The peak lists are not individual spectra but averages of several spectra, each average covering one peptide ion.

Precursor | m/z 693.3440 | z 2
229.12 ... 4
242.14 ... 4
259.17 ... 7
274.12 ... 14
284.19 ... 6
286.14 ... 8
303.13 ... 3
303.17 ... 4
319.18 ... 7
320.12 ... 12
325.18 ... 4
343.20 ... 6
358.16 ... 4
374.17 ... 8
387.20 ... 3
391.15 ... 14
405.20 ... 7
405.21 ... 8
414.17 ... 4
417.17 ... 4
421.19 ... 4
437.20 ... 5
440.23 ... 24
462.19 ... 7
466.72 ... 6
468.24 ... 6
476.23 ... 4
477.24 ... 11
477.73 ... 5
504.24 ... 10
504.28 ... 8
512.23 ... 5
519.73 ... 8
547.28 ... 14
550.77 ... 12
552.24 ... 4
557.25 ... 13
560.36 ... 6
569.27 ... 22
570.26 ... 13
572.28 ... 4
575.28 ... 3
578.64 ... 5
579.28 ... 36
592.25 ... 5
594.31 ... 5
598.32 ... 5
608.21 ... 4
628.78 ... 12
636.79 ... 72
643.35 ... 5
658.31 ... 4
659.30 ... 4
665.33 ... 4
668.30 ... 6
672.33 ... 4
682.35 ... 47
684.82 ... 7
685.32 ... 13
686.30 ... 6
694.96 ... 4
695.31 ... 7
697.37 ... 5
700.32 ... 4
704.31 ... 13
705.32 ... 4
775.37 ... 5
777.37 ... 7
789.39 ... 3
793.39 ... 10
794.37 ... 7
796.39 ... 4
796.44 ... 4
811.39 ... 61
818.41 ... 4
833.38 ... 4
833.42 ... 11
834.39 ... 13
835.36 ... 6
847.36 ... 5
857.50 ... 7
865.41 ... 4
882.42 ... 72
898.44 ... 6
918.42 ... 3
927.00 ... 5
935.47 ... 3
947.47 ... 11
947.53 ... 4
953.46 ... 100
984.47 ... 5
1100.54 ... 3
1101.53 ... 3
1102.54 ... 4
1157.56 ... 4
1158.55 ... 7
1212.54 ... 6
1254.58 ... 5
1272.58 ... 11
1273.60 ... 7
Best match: LN[Deamidated]GFAAELEHQR (99%)
Modified residues: deamidation on N2
Chemical formula: C60H92N18O20
Stretches of unproven order: Q11-R12
Peak labels: y2+ at 303.17, y3+ at 440.23, y4+ at 569.27, y5+ at 682.35, y6+ at 811.39, y7+ at 882.42, y8+ at 953.46, y8++ at 477.24, y9+ at 1100.54, y9++ at 550.77, y10+ at 1157.56, y10++ at 579.28, y11+ at 1272.58, y11++ at 636.79, b2+ at 229.12, b3+ at 286.14, b5+ at 504.24, b6+ at 575.28, b7+ at 704.31, y4-NH3+ at 552.24, y5-NH3+ at 665.33, y6-H2O+ at 793.39, y6-NH3+ at 794.37, y7-NH3+ at 865.41, y8-H2O+ at 935.47, y8-H2O++ at 468.24, y11-H2O+ at 1254.58, b6-H2O+ at 557.25, b7-H2O+ at 686.30, a6+ at 547.28, prec-NH3++ at 684.82, int(N[Deamidated]GF) at 320.12, int(N[Deamidated]GFA) at 391.15, y9+ M+1 at 1101.53, y9+ M+2 at 1102.54, y11+ M+1 at 1273.60

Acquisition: Species: Zea mays. Fragmentation mode: CID.